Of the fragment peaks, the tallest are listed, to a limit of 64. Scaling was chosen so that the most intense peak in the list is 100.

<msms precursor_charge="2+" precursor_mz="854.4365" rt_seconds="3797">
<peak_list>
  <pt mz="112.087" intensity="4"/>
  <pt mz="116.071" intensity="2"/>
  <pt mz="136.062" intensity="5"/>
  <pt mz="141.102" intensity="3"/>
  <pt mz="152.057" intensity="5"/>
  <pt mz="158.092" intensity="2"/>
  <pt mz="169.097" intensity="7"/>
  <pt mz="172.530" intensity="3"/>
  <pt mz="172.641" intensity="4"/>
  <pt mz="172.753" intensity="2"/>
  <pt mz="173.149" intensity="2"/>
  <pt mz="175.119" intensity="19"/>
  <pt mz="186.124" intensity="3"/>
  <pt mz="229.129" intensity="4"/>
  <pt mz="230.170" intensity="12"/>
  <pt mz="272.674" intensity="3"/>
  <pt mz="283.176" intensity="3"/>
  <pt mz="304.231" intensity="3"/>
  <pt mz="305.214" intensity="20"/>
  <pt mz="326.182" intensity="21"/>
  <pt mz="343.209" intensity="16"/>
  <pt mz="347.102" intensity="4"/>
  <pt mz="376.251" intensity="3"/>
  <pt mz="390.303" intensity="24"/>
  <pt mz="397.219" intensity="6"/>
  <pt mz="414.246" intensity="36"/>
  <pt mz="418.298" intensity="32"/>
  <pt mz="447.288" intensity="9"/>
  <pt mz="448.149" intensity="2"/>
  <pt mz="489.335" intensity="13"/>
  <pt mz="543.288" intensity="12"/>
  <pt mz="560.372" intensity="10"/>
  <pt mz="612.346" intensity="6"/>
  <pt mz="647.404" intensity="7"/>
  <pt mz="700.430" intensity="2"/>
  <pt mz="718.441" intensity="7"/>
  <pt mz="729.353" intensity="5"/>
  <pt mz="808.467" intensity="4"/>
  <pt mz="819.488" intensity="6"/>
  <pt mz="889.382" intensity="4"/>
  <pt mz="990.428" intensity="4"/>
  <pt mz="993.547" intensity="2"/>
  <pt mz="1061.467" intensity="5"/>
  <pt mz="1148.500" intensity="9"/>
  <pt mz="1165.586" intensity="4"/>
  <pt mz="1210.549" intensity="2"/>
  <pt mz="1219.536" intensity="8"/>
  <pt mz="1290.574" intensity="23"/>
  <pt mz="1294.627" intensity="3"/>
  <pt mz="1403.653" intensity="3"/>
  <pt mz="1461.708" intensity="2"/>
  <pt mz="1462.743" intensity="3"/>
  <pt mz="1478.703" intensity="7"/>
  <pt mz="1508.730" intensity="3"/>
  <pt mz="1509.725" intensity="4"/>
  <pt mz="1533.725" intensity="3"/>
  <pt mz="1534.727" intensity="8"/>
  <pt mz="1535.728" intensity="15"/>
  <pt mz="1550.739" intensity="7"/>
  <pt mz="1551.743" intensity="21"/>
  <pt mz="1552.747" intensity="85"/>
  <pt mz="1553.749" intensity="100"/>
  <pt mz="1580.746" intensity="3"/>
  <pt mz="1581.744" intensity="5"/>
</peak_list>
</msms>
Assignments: 112.087 imm(R-NH3), 141.102 int AP-CO, 158.092 y1-NH3, 169.097 int AP, 175.119 y1, 229.129 y2-NH3, 305.214 cleaved tag, 326.182 y3-NH3, 343.209 y3, 347.102 int C(+57.02)GE, 390.303 a1, 397.219 y4-NH3, 414.246 y4, 418.298 b1, 448.149 int TC(+57.02)GE, 489.335 b2, 543.288 y5, 560.372 b3, 647.404 b4, 700.430 b5-H2O, 718.441 b5, 729.353 y7, 819.488 b6, 889.382 y8, 990.428 y9, 1061.467 y10, 1148.500 y11, 1165.586 b9, 1219.536 y12, 1290.574 y13, 1294.627 b10
Top hit: (+304.21)-IAASATC(+57.02)GEEAPAR (99%)
Share of listed intensity explained: 48%; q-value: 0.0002; Source protein: Laminin subunit alpha-5 (LAMA5, O15230); Measured neutral mass: 1706.858 Da; Residues whose order the peaks leave open: G8-E9, P12-A13

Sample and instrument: The biological source of the sample is Homo sapiens. The proteins had been digested by trypsin. Note that the data were acquired on Orbitrap Exploris 480 with HCD fragmentation.